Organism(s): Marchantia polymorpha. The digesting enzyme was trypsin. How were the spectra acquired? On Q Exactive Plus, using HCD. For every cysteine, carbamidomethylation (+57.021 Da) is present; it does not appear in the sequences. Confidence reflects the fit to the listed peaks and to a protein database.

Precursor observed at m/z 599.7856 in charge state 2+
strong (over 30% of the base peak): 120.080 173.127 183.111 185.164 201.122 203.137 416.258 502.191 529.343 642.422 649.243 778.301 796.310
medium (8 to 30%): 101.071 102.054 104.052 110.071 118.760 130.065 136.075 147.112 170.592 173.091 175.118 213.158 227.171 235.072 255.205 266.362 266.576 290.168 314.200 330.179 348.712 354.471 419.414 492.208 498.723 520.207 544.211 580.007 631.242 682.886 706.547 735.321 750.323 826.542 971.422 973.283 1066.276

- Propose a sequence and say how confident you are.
  SM[+15.9949]DGIEFLSLA
Certainty: 0.99

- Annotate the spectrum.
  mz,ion
203.137,y2 +LA
290.168,y3 +S
235.072,b2 +SM[+15.9949]
520.207,b5 +DGI
649.243,b6 +E
796.310,b7 +F
502.191,b5-18
778.301,b7-18
492.208,a5
102.054,imm. E
104.052,imm. M
120.080,imm. F

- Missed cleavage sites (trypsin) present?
  None were missed.